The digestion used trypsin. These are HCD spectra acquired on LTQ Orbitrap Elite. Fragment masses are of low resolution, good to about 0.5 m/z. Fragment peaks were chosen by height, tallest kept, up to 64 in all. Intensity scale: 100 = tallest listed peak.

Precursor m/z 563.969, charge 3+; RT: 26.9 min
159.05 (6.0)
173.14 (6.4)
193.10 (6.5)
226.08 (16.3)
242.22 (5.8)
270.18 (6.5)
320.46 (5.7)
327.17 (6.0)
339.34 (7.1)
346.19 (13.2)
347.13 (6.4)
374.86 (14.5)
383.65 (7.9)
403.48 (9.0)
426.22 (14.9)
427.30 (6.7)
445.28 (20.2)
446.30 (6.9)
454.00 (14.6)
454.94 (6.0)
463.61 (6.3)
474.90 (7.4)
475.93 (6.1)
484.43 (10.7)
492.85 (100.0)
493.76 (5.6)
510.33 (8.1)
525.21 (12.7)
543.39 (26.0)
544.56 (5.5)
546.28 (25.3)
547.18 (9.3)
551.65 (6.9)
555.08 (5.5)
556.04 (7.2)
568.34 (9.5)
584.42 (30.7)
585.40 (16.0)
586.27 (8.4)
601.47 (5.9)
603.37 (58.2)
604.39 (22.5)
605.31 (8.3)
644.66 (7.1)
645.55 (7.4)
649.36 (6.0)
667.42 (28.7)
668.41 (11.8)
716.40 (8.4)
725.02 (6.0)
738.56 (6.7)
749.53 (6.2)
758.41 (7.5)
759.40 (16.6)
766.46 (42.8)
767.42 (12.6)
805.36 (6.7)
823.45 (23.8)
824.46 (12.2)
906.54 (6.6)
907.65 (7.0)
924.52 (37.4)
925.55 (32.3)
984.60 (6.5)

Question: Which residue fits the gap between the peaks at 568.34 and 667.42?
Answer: A difference of 99.08 is observed; it matches valine (V), residue mass 99.07.

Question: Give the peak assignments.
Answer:
m/z 346.19: y(3) +NGR
m/z 445.28: y(4) +V
m/z 546.28: y(5) +T
m/z 603.37: y(6) +G
m/z 766.46: y(7) +Y
m/z 823.45: y(8) +G
m/z 725.02: y(15)++
m/z 242.22: b(2) +KL
m/z 339.34: b(3) +P
m/z 568.34: b(6) +GDG
m/z 667.42: b(7) +V
m/z 758.41: b(16)++
m/z 403.48: y(8)-H2O++
m/z 649.36: b(7)-H2O
m/z 454.00: b(10)-H2O++ or y(9)-H2O++
m/z 924.52: y(9) or b(10)
m/z 446.30: y(4) isotope
m/z 547.18: y(5) isotope
m/z 604.39: y(6) isotope
m/z 668.41: b(7) isotope
m/z 767.42: y(7) isotope
m/z 824.46: y(8) isotope

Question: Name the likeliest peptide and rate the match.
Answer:
* KLPGDGVVTGYGTVNGR (99%)

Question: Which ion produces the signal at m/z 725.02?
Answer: The peak at m/z 725.02 belongs to y(15)++, i.e. the last 15 residues (PGDGVVTGYGTVNGR), charge 2+.

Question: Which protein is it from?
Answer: Carboxyl transferase (Ccel_1738, B8I2U6, Ruminiclostridium cellulolyticum), residues 70 to 86.